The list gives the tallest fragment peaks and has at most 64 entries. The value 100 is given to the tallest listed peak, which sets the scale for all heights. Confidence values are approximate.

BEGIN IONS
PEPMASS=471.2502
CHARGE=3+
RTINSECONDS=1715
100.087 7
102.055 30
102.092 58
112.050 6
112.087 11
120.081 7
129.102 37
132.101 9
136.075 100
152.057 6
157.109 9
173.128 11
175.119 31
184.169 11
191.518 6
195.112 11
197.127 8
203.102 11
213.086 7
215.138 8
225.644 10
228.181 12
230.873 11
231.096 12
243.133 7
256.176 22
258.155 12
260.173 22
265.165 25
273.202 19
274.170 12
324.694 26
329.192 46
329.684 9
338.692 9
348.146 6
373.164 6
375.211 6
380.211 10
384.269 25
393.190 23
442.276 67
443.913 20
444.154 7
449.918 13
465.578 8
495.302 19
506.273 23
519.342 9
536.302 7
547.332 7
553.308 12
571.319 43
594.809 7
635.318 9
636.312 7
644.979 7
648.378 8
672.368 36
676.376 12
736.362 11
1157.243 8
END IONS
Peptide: RVKYETELAM(+15.99)R 0.99
Elemental formula: C60H102N18O19S; Explained intensity: 60%; Bonds covered: 8 of 10; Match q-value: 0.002; From protein: Keratin, type I cytoskeletal 18 (KRT18, P05783); Location: 165-175; Protein's organism: Homo sapiens; Residues whose order the peaks leave open: R1-V2, A9-M10
Fragment annotation: imm(Y) (136.075); y4-CH4SO+ (442.276); y3-CH4SO+ (329.192); y5-CH4SO+ (571.319); y6-CH4SO+ (672.368); y1+ (175.119); imm(E) (102.055); b3+ (384.269); b4-H2O++ (265.165); y4+ (506.273); y3+ (393.190); b2+ (256.176); prec-CH4SO+++ (449.918); y2-CH4SO+ (258.155); b5+ (676.376); a2+ (228.181); b4++ (274.170); y6+ (736.362); imm(R-NH3) (112.087); b6-H2O++ (380.211); y1-H2O+ (157.109); b5-H2O++ (329.684); a4+ (519.342); b5++ (338.692); y5+ (635.318); a5+ (648.378); b4+ (547.332); b2-NH3++ (120.081)

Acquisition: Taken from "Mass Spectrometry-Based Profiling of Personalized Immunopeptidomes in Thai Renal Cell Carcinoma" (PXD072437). The material is from Homo sapiens. Conditions of this sample: material: kidney tumour tissue; clinical group: renal cell carcinoma; extract: HLA class I immunopeptides (W6/32 immunoprecipitation); fraction: 1. Which protease was used? None; the peptides were measured undigested. The experiment used Q Exactive HF as its mass spectrometer.